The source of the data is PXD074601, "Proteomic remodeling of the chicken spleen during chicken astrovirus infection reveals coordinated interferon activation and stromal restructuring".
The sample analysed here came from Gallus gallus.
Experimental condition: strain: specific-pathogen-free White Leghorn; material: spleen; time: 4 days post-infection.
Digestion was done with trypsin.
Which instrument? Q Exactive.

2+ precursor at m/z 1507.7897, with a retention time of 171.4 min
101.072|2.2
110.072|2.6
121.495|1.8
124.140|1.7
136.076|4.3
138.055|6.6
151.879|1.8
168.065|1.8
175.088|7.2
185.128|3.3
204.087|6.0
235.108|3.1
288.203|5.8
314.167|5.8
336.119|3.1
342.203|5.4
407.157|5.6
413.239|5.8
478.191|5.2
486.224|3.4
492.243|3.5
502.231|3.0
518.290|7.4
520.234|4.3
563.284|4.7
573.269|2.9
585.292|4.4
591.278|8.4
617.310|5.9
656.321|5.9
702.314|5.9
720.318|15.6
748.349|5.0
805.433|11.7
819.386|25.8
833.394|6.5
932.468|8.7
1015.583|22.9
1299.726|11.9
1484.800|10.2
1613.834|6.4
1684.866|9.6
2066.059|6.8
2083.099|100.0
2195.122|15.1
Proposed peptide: AYGDALEVIPSTLAENAGLNPISTVTELR (confident)
Formula: C132H216N34O46
Calculated monoisotopic mass: 3013.5608 Da
Peak identities:
immonium Y: 136.076
internal AL: 185.128
b2: 235.108
y2: 288.203
internal YGD: 336.119
internal LEV: 342.203
b4: 407.157
internal ALEV: 413.239
b5: 478.191
y4: 518.290
a6: 563.284
b6-H2O: 573.269
b6: 591.278
b7-H2O: 702.314
b7: 720.318
y7: 805.433
b8: 819.386
b9: 932.468
y9: 1015.583
y12: 1299.726
y14: 1484.800
y15: 1613.834
y16: 1684.866
y20-NH3: 2066.059
y20: 2083.099